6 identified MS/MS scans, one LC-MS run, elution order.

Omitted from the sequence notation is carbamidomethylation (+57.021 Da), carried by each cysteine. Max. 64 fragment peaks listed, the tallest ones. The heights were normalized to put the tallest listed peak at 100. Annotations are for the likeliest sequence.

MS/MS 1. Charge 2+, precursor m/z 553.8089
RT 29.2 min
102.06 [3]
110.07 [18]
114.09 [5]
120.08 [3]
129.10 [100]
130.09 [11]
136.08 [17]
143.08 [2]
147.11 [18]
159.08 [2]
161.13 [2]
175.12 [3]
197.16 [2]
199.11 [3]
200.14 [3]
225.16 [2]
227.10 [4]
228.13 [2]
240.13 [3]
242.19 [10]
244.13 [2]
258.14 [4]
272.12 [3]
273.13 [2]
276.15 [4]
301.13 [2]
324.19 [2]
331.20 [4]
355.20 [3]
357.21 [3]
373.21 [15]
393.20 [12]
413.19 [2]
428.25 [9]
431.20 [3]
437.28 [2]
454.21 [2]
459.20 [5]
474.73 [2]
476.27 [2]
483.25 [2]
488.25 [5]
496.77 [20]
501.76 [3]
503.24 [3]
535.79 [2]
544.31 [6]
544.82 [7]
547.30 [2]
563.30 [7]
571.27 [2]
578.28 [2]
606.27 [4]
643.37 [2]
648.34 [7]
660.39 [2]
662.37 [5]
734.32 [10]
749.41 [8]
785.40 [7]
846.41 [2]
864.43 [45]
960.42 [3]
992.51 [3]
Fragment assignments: 147.11 y1+ +K; 276.15 y2+ +E; 476.27 y4+ +SL; 563.30 y5+ +S; 662.37 y6+ +V; 749.41 y7+ +S; 864.43 y8+ +D; 992.51 y9+ +K; 496.77 y9++; 242.19 b2+ +LK; 357.21 b3+ +D; 129.10 y1-H2O+; 130.09 y1-NH3+; 258.14 y2-H2O+; 488.25 y9-NH3++; 225.16 b2-NH3+; 102.06 imm. E
Leading candidate: LKDSVSSLEK picked at isotope +1
How sure: 0.99

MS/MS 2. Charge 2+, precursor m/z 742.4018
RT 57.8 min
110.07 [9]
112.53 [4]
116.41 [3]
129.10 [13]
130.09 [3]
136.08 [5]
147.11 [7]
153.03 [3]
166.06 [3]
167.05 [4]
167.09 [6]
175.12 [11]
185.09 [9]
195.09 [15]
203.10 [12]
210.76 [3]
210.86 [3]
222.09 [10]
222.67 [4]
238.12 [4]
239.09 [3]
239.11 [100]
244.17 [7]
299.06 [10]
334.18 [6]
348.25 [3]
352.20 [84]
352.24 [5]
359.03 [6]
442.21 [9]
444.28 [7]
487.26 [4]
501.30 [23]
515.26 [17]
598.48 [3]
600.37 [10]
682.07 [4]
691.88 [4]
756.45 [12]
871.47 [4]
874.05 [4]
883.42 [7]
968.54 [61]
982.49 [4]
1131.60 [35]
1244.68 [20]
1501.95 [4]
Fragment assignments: 147.11 y1+ +K; 444.28 y4+ +PTV; 501.30 y5+ +G; 600.37 y6+ +V; 756.45 y8+ +GV; 871.47 y9+ +D; 968.54 y10+ +P; 1131.60 y11+ +Y; 1244.68 y12+ +L; 239.11 b2+ +TH; 352.20 b3+ +L; 515.26 b4+ +Y; 883.42 b8+; 982.49 b9+ +V; 129.10 y1-H2O+; 130.09 y1-NH3+; 334.18 b3-H2O+; 487.26 a4+; 110.07 imm. H; 136.08 imm. Y
Leading candidate: THLYPDGVVGPTVK picked at isotope +1
How sure: 0.99

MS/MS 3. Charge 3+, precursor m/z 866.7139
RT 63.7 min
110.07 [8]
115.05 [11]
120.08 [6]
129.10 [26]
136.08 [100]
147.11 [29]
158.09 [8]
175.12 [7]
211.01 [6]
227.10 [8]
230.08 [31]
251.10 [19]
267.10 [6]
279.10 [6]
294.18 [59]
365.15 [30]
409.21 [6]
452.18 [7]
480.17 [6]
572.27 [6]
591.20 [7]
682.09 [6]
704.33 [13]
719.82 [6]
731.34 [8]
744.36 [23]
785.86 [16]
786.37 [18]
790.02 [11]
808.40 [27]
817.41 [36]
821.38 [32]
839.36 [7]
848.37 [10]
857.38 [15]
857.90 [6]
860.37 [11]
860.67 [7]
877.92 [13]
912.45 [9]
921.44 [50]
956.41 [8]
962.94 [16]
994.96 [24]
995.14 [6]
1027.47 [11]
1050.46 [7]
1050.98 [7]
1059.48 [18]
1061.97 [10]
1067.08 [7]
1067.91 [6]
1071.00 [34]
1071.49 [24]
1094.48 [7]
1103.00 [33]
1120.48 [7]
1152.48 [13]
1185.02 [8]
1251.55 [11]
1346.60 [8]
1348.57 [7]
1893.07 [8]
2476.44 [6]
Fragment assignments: 147.11 y1+ +K; 294.18 y2+ +F; 409.21 y3+ +D; 572.27 y4+ +Y; 744.36 y6+ +AT; 1251.55 y11+; 704.33 y12++ +R; 785.86 y13++ +Y; 821.38 y14++ +A; 877.92 y15++ +L; 921.44 y16++ +S; 994.96 y17++ +M(+15.99); 1059.48 y18++ +E; 1103.00 y19++ +S; 790.02 y20+++ +Y; 115.05 b2+ +GG; 230.08 b3+ +D; 480.17 b5+ +YS; 1152.48 b21++; 129.10 y1-H2O+; 1050.46 y9-NH3+; 912.45 y16-H2O++; 1050.98 y18-NH3++; 1071.00 y19-CH4SO++; 1094.48 y19-NH3++; 591.20 b6-H2O+; 452.18 a5+; 860.37 parent-H2O+++; 251.10 internal YS; 279.10 internal DY; 110.07 imm. H; 120.08 imm. F; 136.08 imm. Y; 786.37 y13++ isotope
Leading candidate: GGDYSEM(+15.99)SLAYRPSHADATYDFK picked at isotope +1
How sure: 0.99

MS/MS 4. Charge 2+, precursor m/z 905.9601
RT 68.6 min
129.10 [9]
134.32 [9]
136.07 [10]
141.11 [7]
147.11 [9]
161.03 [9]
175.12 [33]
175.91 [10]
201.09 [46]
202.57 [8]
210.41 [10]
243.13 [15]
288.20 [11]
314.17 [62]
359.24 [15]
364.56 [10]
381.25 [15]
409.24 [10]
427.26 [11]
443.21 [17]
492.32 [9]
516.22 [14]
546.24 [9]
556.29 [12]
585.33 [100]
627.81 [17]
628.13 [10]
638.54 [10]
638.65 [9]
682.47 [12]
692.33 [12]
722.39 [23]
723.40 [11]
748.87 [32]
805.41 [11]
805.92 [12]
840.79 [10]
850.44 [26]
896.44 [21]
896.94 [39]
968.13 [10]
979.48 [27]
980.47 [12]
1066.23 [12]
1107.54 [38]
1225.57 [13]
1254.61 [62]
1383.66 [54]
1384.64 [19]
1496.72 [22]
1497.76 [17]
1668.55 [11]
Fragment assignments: 175.12 y1+ +R; 288.20 y2+ +I; 359.24 y3+ +A; 585.33 y5+ +PE; 722.39 y6+ +H; 850.44 y7+ +Q; 979.48 y8+ +E; 1107.54 y9+ +Q; 1254.61 y10+ +F; 627.81 y10++; 1383.66 y11+ +E; 692.33 y11++; 1496.72 y12+ +I; 748.87 y12++; 805.41 y13++ +I; 201.09 b2+ +EA; 314.17 b3+ +I; 427.26 b4+ +I; 556.29 b5+ +E; 1225.57 b10+; 409.24 b4-H2O+; 896.44 parent-H2O++; 896.94 parent-NH3++; 243.13 internal IE
Leading candidate: EAIIEFQEQHPEAIR picked at isotope +1
How sure: 0.99

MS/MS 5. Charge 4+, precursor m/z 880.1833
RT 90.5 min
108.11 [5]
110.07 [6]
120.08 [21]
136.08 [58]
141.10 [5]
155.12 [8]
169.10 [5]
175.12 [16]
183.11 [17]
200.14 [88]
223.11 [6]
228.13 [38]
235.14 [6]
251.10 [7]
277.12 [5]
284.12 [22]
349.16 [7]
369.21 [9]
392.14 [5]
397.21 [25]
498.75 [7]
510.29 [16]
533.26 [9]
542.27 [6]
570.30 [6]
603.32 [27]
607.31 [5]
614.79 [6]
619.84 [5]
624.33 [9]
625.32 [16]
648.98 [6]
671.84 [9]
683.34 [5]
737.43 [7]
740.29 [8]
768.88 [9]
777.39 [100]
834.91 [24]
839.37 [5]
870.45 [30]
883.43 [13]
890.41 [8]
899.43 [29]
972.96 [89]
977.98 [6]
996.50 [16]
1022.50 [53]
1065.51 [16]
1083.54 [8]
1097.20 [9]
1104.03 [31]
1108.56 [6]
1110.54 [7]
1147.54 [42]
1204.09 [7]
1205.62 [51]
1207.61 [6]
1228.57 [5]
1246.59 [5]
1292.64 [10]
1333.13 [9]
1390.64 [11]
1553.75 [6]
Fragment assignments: 175.12 y1+ +R; 683.34 y5+; 1205.62 y10+; 603.32 y10++; 671.84 y11++ +H; 777.39 y13++ +PN; 834.91 y14++ +D; 899.43 y15++ +E; 972.96 y16++ +F; 648.98 y16+++; 1022.50 y17++ +V; 1104.03 y18++ +Y; 1147.54 y19++ +S; 1204.09 y20++ +L; 1333.13 y23++ +GSN; 1390.64 y24++ +D; 1097.20 y29+++; 228.13 b2+ +NL; 624.33 b6+; 996.50 b10+; 1110.54 b11+ +N; 768.88 y13-NH3++; 890.41 y15-H2O++; 607.31 b6-NH3+; 1292.64 b13-H2O+; 200.14 a2+; 141.10 internal PA-CO; 169.10 internal PA; 223.11 internal SY-CO; 251.10 internal SY; 277.12 internal FE; 284.12 internal PAD; 349.16 internal PNH; 392.14 internal FED; 397.21 internal LPAD; 510.29 internal PADLI; 625.32 internal PADLID; 110.07 imm. H; 120.08 imm. F; 136.08 imm. Y
Leading candidate: NLPADLIDGSNLSYVFEDPNHPPQSIEEIHR picked at isotope +1
How sure: 0.99

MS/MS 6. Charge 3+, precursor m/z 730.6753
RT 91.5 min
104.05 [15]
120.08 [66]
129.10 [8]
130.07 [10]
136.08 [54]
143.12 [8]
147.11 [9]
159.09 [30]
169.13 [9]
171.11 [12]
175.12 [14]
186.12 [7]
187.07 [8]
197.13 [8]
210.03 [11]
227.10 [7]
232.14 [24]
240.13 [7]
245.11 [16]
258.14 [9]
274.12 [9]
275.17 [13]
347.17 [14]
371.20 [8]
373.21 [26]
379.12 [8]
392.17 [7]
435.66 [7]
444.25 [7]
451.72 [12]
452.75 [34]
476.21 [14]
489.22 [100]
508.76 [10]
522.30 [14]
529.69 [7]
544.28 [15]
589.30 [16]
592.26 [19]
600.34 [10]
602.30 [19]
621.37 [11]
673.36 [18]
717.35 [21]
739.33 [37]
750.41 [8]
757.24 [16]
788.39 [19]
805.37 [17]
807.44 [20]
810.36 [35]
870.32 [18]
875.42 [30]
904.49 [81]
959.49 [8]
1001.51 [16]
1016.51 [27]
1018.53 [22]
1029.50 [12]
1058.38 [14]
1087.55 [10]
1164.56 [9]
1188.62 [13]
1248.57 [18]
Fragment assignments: 147.11 y1+ +K; 275.17 y2+ +Q; 592.26 y5+ +SDD; 739.33 y6+ +F; 810.36 y7+ +A; 197.13 b2+ +VP; 129.10 y1-H2O+; 258.14 y2-NH3+; 1248.57 b12-H2O+; 169.13 a2+; 120.08 imm. F; 159.09 imm. W
Leading candidate: VPFFWGTTADGSLAFSDDQK picked at isotope +1
How sure: 0.90

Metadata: Sample species: Marchantia polymorpha. The sample: run type: fraction series; material: thallus with rhizoids; pooled conditions: Tak-1, Tak-2, Mpfer-1, Mpmri-1; extract: strong cation exchange fractionation; fraction: SCX fraction 8. The digestion used trypsin. Precursors were fragmented using HCD; instrument: Q Exactive Plus.